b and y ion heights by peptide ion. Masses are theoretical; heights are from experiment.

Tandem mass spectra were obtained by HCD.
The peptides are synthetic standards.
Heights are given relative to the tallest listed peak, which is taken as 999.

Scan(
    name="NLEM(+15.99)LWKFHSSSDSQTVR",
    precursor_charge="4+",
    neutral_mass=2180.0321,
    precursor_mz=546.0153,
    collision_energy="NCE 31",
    peak_list=[(175.119, 328, "y1"), (188.121, 26, "y3 2+"), (228.134, 163, "b2"), (274.187, 222, "y2"), (357.177, 41, "b3"), (375.235, 999, "y3"), (503.294, 197, "y4"), (531.245, 34, "b13 3+"), (590.326, 175, "y5"), (608.303, 45, "b9 2+"), (608.961, 89, "y15 3+"), (617.296, 101, "b5"), (625.792, 43, "y11 2+"), (651.976, 104, "y16 3+"), (689.670, 84, "y17 3+"), (689.839, 94, "y12 2+"), (705.353, 41, "y6"), (782.879, 181, "y13 2+"), (792.385, 127, "y7"), (796.364, 126, "b13 2+"), (839.421, 124, "y14 2+"), (879.417, 156, "y8"), (966.449, 168, "y9"), (1103.508, 33, "y10")]
)

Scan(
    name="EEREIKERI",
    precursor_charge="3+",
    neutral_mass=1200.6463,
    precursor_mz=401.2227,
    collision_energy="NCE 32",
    peak_list=[(132.102, 40, "y1"), (273.174, 212, "y4 2+"), (288.203, 182, "y2"), (329.716, 115, "y5 2+"), (415.194, 226, "b3"), (417.246, 999, "y3"), (472.288, 119, "y7 2+"), (535.783, 94, "b8 2+"), (536.809, 205, "y8 2+"), (544.236, 489, "b4"), (545.341, 883, "y4"), (657.320, 68, "b5"), (658.425, 48, "y5")]
)

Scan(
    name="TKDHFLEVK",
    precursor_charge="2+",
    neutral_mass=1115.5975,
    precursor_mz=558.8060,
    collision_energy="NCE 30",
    peak_list=[(147.113, 792, "y1"), (230.150, 263, "b2"), (246.181, 810, "y2"), (345.177, 241, "b3"), (375.224, 96, "y3"), (386.721, 31, "y6 2+"), (436.219, 171, "b7 2+"), (444.235, 161, "y7 2+"), (482.236, 153, "b4"), (485.753, 131, "b8 2+"), (488.308, 164, "y4"), (508.282, 284, "y8 2+"), (629.304, 99, "b5"), (635.376, 263, "y5"), (742.388, 154, "b6"), (772.435, 411, "y6"), (871.431, 665, "b7"), (887.462, 999, "y7"), (970.499, 377, "b8")]
)

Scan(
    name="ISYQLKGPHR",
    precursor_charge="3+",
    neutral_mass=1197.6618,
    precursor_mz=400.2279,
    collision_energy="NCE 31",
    peak_list=[(175.119, 368, "y1"), (201.123, 82, "b2"), (233.630, 10, "y4 2+"), (297.677, 38, "y5 2+"), (312.178, 32, "y2"), (354.219, 46, "y6 2+"), (409.231, 357, "y3"), (418.248, 101, "y7 2+"), (466.252, 999, "y4"), (492.245, 62, "b4"), (499.780, 306, "y8 2+"), (543.296, 572, "y9 2+"), (594.347, 704, "y5"), (707.431, 643, "y6"), (835.490, 302, "y7")]
)

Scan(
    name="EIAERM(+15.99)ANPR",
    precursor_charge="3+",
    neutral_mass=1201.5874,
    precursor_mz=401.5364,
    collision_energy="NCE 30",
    peak_list=[(136.589, 13, "y2 2+"), (175.119, 87, "y1"), (272.172, 345, "y2"), (380.698, 228, "y6 2+"), (386.215, 103, "y3"), (445.219, 311, "y7 2+"), (457.252, 89, "y4"), (480.738, 999, "y8 2+"), (537.280, 42, "y9 2+"), (604.287, 17, "y5")]
)